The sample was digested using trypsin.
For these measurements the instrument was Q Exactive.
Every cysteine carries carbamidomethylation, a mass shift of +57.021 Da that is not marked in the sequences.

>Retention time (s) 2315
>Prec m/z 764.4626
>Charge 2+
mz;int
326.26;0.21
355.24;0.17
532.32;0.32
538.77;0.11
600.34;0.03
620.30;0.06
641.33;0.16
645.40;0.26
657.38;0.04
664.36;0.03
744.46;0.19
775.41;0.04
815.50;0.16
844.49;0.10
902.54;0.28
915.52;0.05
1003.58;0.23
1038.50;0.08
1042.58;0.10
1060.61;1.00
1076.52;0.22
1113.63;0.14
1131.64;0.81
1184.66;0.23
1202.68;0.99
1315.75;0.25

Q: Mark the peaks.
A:
y(5): 532.32
y(6) +I: 645.40
y(7) +V: 744.46
y(8) +A: 815.50
y(9) +S: 902.54
y(10) +T: 1003.58
y(11) +G: 1060.61
y(12) +A: 1131.64
y(13) +A: 1202.68
y(14) +I: 1315.75
y(12)-H2O: 1113.63

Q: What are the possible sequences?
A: VLIAAGTSAVIGQLSK
Confidence: 0.99
Lower-ranked matches: none found

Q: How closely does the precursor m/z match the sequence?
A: The mass error is +4.9 ppm, as the calculated m/z is 764.4589.

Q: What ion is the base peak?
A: Identity of m/z 1060.61: y(11) - the last 11 residues (GTSAVIGQLSK), charge 1+.